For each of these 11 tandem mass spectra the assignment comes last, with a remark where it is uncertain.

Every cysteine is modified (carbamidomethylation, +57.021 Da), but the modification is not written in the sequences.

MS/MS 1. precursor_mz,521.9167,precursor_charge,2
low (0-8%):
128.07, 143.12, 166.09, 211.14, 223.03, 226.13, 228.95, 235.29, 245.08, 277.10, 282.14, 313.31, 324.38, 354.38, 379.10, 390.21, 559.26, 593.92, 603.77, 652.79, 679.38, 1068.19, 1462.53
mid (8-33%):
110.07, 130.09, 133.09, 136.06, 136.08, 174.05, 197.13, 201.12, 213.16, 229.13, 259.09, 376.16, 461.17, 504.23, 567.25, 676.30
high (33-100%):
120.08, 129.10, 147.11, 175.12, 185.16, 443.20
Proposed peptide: no confident match
Observed mass: 1041.819 Da

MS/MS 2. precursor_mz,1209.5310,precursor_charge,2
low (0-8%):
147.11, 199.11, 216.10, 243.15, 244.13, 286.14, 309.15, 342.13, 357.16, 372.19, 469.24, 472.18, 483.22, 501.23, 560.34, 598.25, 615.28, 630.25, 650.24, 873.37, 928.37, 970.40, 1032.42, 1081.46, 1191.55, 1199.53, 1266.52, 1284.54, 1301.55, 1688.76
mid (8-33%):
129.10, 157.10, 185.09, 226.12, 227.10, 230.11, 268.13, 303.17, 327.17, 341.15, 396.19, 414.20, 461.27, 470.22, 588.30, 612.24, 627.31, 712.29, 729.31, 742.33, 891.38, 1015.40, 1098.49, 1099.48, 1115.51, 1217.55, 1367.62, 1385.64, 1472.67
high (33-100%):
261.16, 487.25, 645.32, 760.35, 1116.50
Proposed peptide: MDPETRSESPTDSNRQEHSSK
Confidence: tentative, 60%
Observed mass: 2417.047 Da
Peak annotations:
- 147.11: y1+
- 1385.64: y12+
- 1472.67: y13+
- 1688.76: y15+
- 129.10: y1-H2O+
- 303.17: y3-H2O+
- 1367.62: y12-H2O+
- 928.37: b8-H2O+
- 1015.40: b9-H2O+

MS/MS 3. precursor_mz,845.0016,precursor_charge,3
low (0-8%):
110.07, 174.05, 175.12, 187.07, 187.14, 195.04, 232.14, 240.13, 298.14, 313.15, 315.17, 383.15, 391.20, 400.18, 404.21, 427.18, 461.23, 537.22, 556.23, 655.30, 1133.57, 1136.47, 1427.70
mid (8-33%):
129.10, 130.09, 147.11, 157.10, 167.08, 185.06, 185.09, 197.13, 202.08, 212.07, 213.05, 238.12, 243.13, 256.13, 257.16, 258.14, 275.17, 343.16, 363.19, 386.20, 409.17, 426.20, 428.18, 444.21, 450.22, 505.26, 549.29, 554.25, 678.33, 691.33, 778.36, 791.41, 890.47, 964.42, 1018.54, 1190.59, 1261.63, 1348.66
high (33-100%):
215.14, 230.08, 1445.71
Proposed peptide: unknown
Observed mass: 2531.983 Da

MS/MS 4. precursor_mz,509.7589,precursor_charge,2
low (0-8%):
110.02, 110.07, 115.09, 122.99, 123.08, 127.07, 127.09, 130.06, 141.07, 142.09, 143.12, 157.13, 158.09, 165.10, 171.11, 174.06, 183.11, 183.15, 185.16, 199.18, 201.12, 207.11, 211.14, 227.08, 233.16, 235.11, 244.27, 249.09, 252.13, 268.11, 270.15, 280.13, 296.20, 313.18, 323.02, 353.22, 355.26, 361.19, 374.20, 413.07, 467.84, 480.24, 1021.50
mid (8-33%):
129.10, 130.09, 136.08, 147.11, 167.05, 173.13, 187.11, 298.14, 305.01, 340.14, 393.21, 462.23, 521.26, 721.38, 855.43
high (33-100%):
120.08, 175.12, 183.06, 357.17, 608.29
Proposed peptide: no confident match
Observed mass: 1017.503 Da

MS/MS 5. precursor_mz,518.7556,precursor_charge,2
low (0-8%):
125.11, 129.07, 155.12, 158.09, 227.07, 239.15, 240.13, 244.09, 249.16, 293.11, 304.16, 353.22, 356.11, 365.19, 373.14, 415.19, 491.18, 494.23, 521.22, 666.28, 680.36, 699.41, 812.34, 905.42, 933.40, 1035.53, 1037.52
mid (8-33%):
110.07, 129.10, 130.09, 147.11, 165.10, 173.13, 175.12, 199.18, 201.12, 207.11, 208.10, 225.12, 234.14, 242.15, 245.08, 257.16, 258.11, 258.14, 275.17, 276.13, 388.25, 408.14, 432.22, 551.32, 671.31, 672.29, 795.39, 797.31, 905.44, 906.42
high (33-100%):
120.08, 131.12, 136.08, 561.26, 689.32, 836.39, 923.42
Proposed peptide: LSFQEQER
Confidence: firm, 99%
Calculated monoisotopic mass: 1035.4985 Da | Error: -1.8 ppm | Bonds covered: 7 of 7 | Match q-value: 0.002 | Observed mass: 1035.497 Da
Peak annotations:
- 175.12: y1+
- 304.16: y2+
- 432.22: y3+
- 561.26: y4+
- 689.32: y5+
- 836.39: y6+
- 923.42: y7+
- 201.12: b2+
- 158.09: y1-NH3+
- 415.19: y3-NH3+
- 671.31: y5-H2O+
- 672.29: y5-NH3+
- 905.42: y7-H2O+
- 173.13: a2+
- 120.08: imm F

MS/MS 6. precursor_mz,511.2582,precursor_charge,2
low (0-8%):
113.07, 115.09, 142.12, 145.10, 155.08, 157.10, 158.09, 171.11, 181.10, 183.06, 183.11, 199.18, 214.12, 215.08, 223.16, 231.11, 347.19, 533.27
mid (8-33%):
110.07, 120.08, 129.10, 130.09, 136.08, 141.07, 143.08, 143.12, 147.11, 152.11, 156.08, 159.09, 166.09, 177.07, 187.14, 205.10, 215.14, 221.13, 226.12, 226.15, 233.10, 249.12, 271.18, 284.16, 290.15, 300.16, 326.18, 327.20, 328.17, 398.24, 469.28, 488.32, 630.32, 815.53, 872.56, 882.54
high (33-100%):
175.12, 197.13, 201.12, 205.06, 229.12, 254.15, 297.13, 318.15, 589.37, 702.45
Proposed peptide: no reliable match
Observed mass: 1020.502 Da

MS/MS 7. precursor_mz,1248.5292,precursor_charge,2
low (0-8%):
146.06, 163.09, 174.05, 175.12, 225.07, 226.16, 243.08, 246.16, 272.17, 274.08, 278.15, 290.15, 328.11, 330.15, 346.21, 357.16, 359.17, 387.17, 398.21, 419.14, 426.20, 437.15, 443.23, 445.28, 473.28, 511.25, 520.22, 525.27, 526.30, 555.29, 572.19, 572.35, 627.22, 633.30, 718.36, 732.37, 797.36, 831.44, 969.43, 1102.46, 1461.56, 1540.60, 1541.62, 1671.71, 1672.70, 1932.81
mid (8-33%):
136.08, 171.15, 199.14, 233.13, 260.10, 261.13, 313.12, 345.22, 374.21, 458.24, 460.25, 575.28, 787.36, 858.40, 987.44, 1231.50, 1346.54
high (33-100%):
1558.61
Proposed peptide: VVWCPYIPDDDEETSDDDVAR
Confidence: fair, 80%
Observed mass: 2495.044 Da
Peak annotations:
- 175.12: y1+
- 246.16: y2+
- 345.22: y3+
- 460.25: y4+
- 575.28: y5+
- 199.14: b2+
- 443.23: y4-NH3+
- 787.36: b6-H2O+
- 171.15: a2+
- 328.11: internal PDD
- 374.21: internal PYI
- 419.14: internal TSDD
- 572.19: internal PDDDE
- 136.08: imm Y

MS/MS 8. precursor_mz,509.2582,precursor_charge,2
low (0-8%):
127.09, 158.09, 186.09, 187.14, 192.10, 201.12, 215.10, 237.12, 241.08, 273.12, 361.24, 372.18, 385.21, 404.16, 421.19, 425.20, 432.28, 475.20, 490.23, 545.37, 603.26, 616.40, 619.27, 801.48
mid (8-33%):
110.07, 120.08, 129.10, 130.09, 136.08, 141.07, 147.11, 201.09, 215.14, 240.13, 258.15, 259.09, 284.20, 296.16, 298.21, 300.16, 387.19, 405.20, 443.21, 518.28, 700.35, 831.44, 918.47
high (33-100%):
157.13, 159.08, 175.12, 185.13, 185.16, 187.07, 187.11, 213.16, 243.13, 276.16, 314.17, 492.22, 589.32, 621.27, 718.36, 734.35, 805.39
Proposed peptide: DALEALEEK
Confidence: firm, 99%
Calculated monoisotopic mass: 1016.5026 Da | Error: -0.7 ppm | Bonds covered: 7 of 8 | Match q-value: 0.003 | Observed mass: 1016.502 Da
Peak annotations:
- 147.11: y1+
- 276.16: y2+
- 405.20: y3+
- 518.28: y4+
- 589.32: y5+
- 718.36: y6+
- 831.44: y7+
- 187.07: b2+
- 300.16: b3+
- 129.10: y1-H2O+
- 130.09: y1-NH3+
- 258.15: y2-H2O+
- 387.19: y3-H2O+
- 700.35: y6-H2O+
- 159.08: a2+
- 296.16: internal ALE-H2O
- 314.17: internal ALE
- 372.18: internal LEE
- 385.21: internal ALEA
- 443.21: internal EALE

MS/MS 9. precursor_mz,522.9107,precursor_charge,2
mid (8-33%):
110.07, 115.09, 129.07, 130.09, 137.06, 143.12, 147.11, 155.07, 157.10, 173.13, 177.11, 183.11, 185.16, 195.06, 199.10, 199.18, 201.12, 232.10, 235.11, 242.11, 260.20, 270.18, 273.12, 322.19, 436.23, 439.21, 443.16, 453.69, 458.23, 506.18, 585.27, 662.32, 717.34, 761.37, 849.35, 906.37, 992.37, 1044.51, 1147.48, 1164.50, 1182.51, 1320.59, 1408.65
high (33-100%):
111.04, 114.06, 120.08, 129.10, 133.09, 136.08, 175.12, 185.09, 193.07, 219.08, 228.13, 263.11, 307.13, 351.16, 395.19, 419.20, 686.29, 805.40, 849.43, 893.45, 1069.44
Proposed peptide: not identified
Observed mass: 1043.807 Da

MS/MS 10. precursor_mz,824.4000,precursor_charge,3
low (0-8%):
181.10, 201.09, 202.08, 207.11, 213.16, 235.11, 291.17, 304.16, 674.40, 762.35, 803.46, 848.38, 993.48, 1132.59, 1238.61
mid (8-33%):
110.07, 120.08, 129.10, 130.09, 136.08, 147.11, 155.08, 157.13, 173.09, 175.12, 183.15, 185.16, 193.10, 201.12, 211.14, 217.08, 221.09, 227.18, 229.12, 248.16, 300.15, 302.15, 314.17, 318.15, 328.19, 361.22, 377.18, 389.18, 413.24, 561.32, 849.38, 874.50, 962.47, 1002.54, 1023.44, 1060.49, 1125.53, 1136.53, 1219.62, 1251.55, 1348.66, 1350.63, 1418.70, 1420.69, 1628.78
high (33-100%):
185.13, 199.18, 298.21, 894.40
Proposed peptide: no confident match
Observed mass: 2470.178 Da

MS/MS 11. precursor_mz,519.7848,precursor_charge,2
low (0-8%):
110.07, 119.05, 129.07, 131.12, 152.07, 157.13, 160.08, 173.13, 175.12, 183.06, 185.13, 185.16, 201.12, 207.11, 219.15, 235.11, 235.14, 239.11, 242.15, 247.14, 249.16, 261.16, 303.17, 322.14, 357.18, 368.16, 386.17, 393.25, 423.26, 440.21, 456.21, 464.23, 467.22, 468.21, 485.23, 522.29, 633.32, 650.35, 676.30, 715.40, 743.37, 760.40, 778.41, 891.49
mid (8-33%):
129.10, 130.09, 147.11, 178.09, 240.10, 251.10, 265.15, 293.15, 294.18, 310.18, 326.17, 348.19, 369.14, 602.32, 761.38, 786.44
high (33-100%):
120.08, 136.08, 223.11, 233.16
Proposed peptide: FLQQEVFK
Confidence: firm, 99%
Calculated monoisotopic mass: 1037.5546 Da | Error: +0.4 ppm | Bonds covered: 7 of 7 | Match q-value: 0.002 | Observed mass: 1037.555 Da
Peak annotations:
- 147.11: y1+
- 294.18: y2+
- 393.25: y3+
- 522.29: y4+
- 650.35: y5+
- 778.41: y6+
- 891.49: y7+
- 261.16: b2+
- 129.10: y1-H2O+
- 130.09: y1-NH3+
- 633.32: y5-NH3+
- 760.40: y6-H2O+
- 761.38: y6-NH3+
- 233.16: a2+
- 357.18: internal QEV
- 368.16: internal QQE-H2O
- 386.17: internal QQE
- 485.23: internal QQEV
- 120.08: imm F

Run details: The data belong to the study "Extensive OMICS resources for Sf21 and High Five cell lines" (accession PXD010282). The study covers Spodoptera frugiperda and Trichoplusia ni. The digesting enzyme was trypsin. Fragment m/z values are singly charged equivalents where a charge could be assigned, and as recorded otherwise.